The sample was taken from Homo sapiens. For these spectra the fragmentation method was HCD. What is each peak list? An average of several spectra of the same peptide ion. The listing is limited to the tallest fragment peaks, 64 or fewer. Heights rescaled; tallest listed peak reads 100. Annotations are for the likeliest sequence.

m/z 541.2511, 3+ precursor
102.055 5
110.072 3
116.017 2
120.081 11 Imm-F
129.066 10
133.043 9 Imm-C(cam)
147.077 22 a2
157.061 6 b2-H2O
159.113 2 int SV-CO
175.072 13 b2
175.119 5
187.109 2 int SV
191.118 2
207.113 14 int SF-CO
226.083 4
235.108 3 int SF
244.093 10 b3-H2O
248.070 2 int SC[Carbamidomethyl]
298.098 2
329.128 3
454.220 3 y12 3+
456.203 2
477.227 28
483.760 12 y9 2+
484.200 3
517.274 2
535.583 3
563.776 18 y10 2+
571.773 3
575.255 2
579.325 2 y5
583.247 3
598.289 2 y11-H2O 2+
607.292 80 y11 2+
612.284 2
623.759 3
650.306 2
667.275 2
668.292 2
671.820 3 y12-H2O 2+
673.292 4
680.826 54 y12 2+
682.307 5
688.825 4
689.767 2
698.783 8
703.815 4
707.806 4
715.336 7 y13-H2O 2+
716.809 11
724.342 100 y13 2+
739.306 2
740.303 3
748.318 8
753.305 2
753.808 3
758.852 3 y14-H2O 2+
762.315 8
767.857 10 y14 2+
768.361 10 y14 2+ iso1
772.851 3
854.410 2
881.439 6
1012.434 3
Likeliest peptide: SSSFSC[Carbamidomethyl]GSSRSVRFA
Confidence: 99%
Calculated mass: 1620.7315 Da
Protein's organism: Homo sapiens